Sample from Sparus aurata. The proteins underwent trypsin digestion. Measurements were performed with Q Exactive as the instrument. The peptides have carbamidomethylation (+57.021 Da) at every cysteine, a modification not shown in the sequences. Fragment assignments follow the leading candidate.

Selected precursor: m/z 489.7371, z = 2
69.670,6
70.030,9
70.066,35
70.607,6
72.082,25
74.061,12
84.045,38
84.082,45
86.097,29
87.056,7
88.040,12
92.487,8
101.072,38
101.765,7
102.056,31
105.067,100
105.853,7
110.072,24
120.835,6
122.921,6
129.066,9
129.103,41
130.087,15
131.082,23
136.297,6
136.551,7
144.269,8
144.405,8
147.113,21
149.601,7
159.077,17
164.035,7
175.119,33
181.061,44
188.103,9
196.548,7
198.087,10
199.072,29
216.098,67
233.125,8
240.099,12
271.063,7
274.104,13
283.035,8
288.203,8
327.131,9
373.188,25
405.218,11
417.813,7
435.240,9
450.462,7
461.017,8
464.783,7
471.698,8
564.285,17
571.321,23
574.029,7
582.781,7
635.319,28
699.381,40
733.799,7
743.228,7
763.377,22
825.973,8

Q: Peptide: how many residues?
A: Peptide length = 8 residues.

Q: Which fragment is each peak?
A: y1 (175.12), y2 (288.20), y3 (435.24), y4 (564.29), y5 (635.32), y6 (763.38), b2 (216.10), y5-CH4SO (571.32), y6-CH4SO (699.38), y6-H2O²⁺ (373.19), b2-H2O (198.09), b2-NH3 (199.07), b3-NH3 (327.13), a2 (188.10), imm. E-H2O (84.05), imm. L/I (86.10), imm. Q (101.07), imm. E (102.06)

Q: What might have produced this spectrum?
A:
1. SQQAEM(ox)IR (confident)

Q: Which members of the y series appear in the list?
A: y1, y2, y3, y4, y5 and y6.

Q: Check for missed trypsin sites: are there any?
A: Count: 0.